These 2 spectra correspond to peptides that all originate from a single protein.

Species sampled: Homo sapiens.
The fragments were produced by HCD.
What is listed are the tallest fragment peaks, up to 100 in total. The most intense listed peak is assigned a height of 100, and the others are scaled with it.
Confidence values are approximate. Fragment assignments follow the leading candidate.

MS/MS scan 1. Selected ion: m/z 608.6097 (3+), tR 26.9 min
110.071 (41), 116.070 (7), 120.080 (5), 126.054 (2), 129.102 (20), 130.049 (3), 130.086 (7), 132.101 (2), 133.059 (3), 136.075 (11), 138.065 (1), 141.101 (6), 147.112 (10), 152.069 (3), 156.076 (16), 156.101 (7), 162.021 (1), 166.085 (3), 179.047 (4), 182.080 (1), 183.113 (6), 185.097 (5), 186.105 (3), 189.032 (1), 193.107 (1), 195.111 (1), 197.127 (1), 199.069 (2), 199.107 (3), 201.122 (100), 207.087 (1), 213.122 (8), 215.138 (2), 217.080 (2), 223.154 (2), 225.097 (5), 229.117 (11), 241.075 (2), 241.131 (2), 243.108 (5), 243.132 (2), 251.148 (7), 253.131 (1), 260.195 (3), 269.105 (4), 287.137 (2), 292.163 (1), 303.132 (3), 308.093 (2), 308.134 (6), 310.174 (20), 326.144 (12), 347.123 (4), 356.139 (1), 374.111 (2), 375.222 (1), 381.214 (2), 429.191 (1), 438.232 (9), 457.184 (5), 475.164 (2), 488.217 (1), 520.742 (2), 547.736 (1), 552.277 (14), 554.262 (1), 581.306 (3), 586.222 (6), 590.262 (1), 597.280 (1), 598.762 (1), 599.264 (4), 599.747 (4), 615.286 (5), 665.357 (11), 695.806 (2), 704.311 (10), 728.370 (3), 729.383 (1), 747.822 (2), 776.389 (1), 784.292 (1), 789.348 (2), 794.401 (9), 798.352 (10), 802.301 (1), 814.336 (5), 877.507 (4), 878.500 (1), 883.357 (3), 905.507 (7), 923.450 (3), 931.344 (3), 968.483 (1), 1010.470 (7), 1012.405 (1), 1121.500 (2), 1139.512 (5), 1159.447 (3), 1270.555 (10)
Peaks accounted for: 147.112 [y1+ +K]; 310.174 [y2+ +Y]; 381.214 [y3+ +A]; 438.232 [y4+ +G]; 552.277 [y5+ +N]; 665.357 [y6+ +L]; 794.401 [y7+ +E]; 923.450 [y8+ +E]; 1010.470 [y9+ +S]; 1139.512 [y10+ +E]; 1270.555 [y11+ +M]; 704.311 [y12++ +H]; 747.822 [y13++ +S]; 798.352 [y14++ +T]; 229.117 [b2+ +DI]; 554.262 [b5+ +TSH]; 814.336 [b7+ +ME]; 1159.447 [b10+ +SEE]; 129.102 [y1-H2O+]; 130.086 [y1-NH3+]; 292.163 [y2-H2O+]; 776.389 [y7-H2O+]; 1121.500 [y10-H2O+]; 695.806 [y12-NH3++]; 789.348 [y14-H2O++]; 883.357 [b8-H2O+]; 1012.405 [b9-H2O+]; 201.122 [a2+]; 197.127 [int. IT-H2O]; 199.069 [int. ES-H2O]; 207.087 [int. SH-H2O]; 215.138 [int. IT]; 217.080 [int. ES]; 225.097 [int. SH]; 243.108 [int. NGA]; 243.132 [int. EL]; 269.105 [int. HM]; 308.134 [int. TSH-H2O]; 326.144 [int. TSH]; 356.139 [int. SHM]; 457.184 [int. TSHM]; 475.164 [int. ESEE]; 110.071 [imm H]; 136.075 [imm Y]
Ranked matches:
1) DITSHMESEELNGAYK 0.99

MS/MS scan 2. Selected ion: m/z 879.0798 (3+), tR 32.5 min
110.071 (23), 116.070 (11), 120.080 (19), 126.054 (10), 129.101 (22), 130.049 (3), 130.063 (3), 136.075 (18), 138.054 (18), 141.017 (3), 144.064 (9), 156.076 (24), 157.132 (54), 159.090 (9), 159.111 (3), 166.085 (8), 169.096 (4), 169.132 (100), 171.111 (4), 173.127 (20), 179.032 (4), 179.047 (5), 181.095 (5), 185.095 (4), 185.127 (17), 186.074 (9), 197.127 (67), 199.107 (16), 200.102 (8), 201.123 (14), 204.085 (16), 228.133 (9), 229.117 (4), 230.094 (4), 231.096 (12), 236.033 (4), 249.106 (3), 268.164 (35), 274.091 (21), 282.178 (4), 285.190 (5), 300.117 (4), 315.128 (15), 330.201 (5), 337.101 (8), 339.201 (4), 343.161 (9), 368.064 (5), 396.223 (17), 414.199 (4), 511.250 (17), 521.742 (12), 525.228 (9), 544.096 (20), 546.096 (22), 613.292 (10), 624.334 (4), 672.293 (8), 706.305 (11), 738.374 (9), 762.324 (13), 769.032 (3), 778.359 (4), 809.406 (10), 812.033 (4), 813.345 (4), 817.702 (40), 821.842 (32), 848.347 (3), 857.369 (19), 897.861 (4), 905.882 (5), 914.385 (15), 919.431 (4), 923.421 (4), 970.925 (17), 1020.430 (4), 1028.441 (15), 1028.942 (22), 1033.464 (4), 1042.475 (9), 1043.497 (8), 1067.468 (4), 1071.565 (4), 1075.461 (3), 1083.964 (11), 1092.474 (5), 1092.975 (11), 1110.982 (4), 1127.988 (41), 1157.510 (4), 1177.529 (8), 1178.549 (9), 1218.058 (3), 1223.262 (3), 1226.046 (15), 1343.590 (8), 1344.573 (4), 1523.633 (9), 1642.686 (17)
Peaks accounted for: 249.106 [y2+ +ET]; 1042.475 [y9+]; 521.742 [y9++]; 1157.510 [y10+ +D]; 1343.590 [y11+ +W]; 672.293 [y11++]; 1642.686 [y14+ +PSD]; 821.842 [y14++]; 857.369 [y15++ +A]; 914.385 [y16++ +N]; 970.925 [y17++ +L]; 1028.441 [y18++ +D]; 1092.474 [y19++ +Q]; 1127.988 [y20++ +A]; 1177.529 [y21++ +V]; 1226.046 [y22++ +P]; 817.702 [y22+++]; 185.127 [b2+ +AI]; 282.178 [b3+ +P]; 231.096 [y2-H2O+]; 813.345 [y14-NH3++]; 848.347 [y15-H2O++]; 905.882 [y16-NH3++]; 1083.964 [y19-NH3++]; 157.132 [a2+]; 268.164 [int. PVA]; 300.117 [int. PSD]; 315.128 [int. AQD]; 343.161 [int. DLN]; 396.223 [int. PVAQ]; 414.199 [int. VAQD]; 511.250 [int. PVAQD]; 624.334 [int. PVAQDL]; 136.075 [imm Y]; 159.090 [imm W]; 1028.942 [y18++ iso1]; 1092.975 [y19++ iso1]
Ranked matches:
1) AIPVAQDLNAPSDWDSRGKDSYET 0.99

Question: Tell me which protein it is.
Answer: Osteopontin (SPP1, P10451).

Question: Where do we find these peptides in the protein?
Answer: DITSHMESEELNGAYK (188-203), AIPVAQDLNAPSDWDSRGKDSYET (204-227).

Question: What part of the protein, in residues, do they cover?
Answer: Sequence coverage is 13% (40 of 314 residues).